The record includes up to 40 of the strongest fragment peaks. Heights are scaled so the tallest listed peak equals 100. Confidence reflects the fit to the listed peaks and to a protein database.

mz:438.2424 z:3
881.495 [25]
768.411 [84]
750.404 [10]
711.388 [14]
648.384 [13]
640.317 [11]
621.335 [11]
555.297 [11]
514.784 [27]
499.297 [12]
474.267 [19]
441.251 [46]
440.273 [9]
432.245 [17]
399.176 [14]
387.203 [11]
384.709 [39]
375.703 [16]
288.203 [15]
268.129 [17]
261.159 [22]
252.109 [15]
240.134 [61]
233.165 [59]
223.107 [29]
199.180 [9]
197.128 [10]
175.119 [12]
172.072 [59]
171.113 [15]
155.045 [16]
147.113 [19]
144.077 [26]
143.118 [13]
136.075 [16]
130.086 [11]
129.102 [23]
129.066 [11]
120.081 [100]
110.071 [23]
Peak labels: 147.113 -> y1 +K, 440.273 -> y3 +RH, 555.297 -> y4 +D, 711.388 -> y6 +GV, 768.411 -> y7 +G, 384.709 -> y7²⁺, 881.495 -> y8 +L, 441.251 -> y8²⁺, 514.784 -> y9²⁺ +F, 172.072 -> b1 +(carb)-Q, 129.102 -> y1-H2O, 130.086 -> y1-NH3, 750.404 -> y7-H2O, 375.703 -> y7-H2O²⁺, 268.129 -> b2-NH3, 144.077 -> a1, 143.118 -> LG-CO internal, 171.113 -> LG internal, 233.165 -> LF-CO internal, 261.159 -> LF internal, 110.071 -> immonium H, 120.081 -> immonium F
Proposed peptides:
1. (carb)-QLFLGGVDRHK (confidence 0.45)
2. (carb)-QIFLGGVDRHK (confidence 0.40)
Measured neutral mass: 1311.705 Da

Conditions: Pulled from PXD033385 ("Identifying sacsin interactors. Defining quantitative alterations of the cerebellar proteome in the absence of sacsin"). Organisms in this study: Homo sapiens and Mus musculus. Recorded for this sample: strain: C57BL/6; material: cerebellum; genotype: wild type; extract: whole tissue lysate (8 M urea); method: Orbitrap Exploris 480. Proteolysis: trypsin. Fragmentation used: HCD.